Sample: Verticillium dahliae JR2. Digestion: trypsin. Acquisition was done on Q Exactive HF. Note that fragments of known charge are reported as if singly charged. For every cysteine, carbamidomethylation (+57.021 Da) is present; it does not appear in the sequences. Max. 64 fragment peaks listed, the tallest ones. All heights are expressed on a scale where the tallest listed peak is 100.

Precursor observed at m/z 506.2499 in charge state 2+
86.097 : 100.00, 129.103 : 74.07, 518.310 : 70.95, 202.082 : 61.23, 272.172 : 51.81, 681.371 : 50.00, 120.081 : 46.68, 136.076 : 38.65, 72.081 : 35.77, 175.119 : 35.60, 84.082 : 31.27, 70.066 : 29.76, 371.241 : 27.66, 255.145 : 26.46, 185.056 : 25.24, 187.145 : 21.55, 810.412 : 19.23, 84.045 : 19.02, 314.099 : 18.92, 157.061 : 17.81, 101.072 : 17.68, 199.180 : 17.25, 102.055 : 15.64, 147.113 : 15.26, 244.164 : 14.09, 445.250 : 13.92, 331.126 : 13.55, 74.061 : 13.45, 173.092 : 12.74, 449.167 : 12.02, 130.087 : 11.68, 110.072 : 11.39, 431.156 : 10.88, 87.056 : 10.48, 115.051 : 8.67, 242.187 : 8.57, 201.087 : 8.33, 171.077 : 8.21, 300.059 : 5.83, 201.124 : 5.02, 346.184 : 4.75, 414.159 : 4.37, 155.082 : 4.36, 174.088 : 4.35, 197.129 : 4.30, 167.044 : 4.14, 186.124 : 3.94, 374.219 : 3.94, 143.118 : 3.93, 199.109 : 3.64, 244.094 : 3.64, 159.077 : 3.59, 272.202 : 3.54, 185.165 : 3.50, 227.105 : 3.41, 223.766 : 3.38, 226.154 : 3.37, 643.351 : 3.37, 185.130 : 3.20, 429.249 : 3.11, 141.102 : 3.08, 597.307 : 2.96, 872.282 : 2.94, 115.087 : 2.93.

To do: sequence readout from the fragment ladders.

The precursor sits at m/z 506.2499 with charge 2+, so the neutral mass is 1010.485 Da.

y ladder as read from the C-terminus, with water plus a proton (19.018) as the base:
y1 175.119: +156.101 = R
y2 272.172: +97.053 = P
y3 371.241: +99.069 = V
y4 518.310: +147.069 = F
y5 681.371: +163.061 = Y
y6 810.412: +129.041 = E
Delta (MH+ - last y): 201.08 = maybe N + S; order not shown

The b-ion series, read from the N-terminus, with a start of 1.007 (one proton):
b2 202.082: +201.075 = maybe N + S; order not shown
b3 331.126: +129.044 = E

Putting the steps together: <gap 201.075>EYFVPR. This is not a full sequence.

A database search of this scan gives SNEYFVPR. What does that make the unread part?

201.075 Da is SN, whose residues add up to 201.075.
Its calculated mass is 1010.482 Da, and the precursor gives 1010.485.

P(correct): 99%
Identified fragments:
y(1)	175.12
y(2)	272.17
y(3)	371.24
y(4)	518.31
y(5)	681.37
y(6)	810.41
b(2)	202.08
b(3)	331.13
y(2)-NH3	255.15
b(2)-NH3	185.06
b(3)-NH3	314.10
a(2)	174.09
internal VP	197.13
internal NE	244.09
imm P	70.07
imm V	72.08
imm E-H2O	84.05
imm N	87.06
imm E	102.06
imm F	120.08
imm Y	136.08